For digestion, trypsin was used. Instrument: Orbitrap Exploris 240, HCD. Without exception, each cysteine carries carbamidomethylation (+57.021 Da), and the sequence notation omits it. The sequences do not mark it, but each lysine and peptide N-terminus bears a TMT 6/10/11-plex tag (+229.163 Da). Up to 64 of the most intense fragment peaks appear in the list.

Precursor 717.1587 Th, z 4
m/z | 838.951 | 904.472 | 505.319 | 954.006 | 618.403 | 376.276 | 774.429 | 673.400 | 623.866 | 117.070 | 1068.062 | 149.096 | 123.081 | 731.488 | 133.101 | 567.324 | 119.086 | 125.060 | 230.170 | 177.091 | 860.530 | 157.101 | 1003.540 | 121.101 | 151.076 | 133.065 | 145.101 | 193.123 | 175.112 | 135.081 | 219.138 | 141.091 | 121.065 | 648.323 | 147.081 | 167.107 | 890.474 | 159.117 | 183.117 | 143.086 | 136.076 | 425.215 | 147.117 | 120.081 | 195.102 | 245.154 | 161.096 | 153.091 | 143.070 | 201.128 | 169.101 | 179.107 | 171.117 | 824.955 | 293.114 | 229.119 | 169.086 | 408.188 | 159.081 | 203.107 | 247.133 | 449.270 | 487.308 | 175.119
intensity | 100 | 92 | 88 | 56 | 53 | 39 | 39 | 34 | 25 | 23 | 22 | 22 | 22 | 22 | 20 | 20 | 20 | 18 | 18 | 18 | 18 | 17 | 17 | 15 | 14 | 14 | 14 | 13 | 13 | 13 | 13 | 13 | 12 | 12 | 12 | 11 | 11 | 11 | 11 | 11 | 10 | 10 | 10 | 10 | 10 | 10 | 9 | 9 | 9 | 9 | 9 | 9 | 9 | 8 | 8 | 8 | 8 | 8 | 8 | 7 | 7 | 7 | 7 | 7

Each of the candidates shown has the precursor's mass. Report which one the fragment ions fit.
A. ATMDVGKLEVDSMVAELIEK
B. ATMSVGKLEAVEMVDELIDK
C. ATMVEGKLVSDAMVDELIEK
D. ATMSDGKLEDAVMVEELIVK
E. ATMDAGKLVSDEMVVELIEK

Option E.

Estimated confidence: very high, 99%
Matched peaks: 229.119 int VE, 230.170 whole tag, 376.276 y1, 487.308 y2-H2O, 505.319 y2, 567.324 b7++, 618.403 y3, 623.866 b8++, 648.323 b4, 673.400 b9++, 731.488 y4, 774.429 b11++, 838.951 b12++, 860.530 y5, 904.472 b13++, 954.006 b14++, 1003.540 b15++, 1068.062 b16++